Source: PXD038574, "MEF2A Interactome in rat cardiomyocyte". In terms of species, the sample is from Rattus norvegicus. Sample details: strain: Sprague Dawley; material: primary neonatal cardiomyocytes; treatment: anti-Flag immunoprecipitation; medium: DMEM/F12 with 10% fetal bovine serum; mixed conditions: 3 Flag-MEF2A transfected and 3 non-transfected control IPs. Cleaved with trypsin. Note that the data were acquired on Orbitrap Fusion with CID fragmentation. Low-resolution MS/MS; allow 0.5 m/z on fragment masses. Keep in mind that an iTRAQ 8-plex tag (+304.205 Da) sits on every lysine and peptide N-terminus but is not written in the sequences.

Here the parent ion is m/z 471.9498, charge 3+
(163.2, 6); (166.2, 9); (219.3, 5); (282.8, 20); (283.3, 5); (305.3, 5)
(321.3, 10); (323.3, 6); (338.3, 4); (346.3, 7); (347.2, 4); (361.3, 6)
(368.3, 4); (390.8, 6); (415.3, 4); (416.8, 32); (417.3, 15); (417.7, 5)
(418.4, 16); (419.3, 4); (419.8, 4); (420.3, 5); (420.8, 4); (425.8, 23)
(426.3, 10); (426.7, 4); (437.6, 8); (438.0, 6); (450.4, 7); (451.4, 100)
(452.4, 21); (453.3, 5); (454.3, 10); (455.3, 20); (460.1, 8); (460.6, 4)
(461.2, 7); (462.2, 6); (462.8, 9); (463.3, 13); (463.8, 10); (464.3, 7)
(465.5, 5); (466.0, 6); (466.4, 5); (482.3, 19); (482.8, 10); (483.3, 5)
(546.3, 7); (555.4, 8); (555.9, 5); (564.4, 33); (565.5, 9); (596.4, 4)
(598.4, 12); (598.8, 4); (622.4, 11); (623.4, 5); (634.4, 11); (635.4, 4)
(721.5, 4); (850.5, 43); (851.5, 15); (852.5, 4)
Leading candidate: LSESELK - firm, 99%
Calculated mass: 1412.8336 Da
Error: -4.3 ppm
Intensity explained: 56%
Bonds covered: 6 of 6
Protein: Tropomodulin 3 (Tmod3, F7F0R0)
Location: 24-30
Precursor neutral mass: 1412.828 Da
Order taken from the database: none
Fragment ions: y1 451.4 | b5 850.5 | y2 564.4 | b5-H2O^2 416.8 | b5^2 425.8 | y1 isotope 452.4 | y2^2 282.8 | y5^2 455.3 | b6^2 482.3 | b1 418.4 | b5 isotope 851.5 | b3 634.4 | y2 isotope 565.5 | b4^2 361.3 | y4^2 390.8 | b4 721.5 | b1 isotope 419.3 | b3 isotope 635.4